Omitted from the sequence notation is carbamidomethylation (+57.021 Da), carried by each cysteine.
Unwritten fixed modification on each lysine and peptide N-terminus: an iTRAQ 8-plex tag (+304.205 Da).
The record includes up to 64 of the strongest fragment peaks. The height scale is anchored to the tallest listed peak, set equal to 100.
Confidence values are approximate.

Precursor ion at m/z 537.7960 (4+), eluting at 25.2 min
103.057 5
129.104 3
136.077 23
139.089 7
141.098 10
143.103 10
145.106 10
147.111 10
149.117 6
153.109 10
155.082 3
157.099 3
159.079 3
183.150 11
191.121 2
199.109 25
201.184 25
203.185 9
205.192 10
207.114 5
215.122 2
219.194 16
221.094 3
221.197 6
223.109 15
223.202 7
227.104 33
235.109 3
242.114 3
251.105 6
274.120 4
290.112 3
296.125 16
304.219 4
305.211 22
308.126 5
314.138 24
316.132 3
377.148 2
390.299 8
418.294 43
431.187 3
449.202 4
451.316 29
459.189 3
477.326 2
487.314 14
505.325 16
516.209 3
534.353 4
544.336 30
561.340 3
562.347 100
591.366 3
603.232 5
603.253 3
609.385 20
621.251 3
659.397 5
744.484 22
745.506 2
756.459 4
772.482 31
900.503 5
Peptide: ISGPIPESYGSFASK [0.99]
Modified residues: only the fixed ones
Calculated mass: 2147.1724 Da
Mass error: -8.1 ppm
Backbone bonds with an ion: 9 of 14
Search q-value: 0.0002
Protein: Leucine-rich repeat-containing N-terminal plant-type domain-containing protein (Ahy_A03g010486, A0A445DM99)
Precursor neutral mass: 2147.155 Da
Residues whose order the peaks leave open: P6-Y9, G10-S11, A13-S14
Ion assignments: 451.316: y(1), 609.385: y(3), 756.459: y(4), 900.503: y(6), 418.294: b(1), 505.325: b(2), 562.347: b(3), 659.397: b(4), 772.482: b(5), 591.366: y(3)-18, 487.314: b(2)-18, 544.336: b(3)-18, 390.299: a(1), 477.326: a(2), 534.353: a(3), 744.484: a(5), 155.082: int(GP), 235.109: int(SF), 242.114: int(SGP), 621.251: int(PESYGS), 136.077: imm Y, 305.211: tag ion

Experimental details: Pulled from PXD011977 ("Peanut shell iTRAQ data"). Taxon: Arachis hypogaea. The sample: run type: fraction series; material: shell; extract: high-pH reversed-phase peptide fraction; itraq channels: mixed treatment conditions. The proteins underwent trypsin digestion. Data acquired on TripleTOF 5600.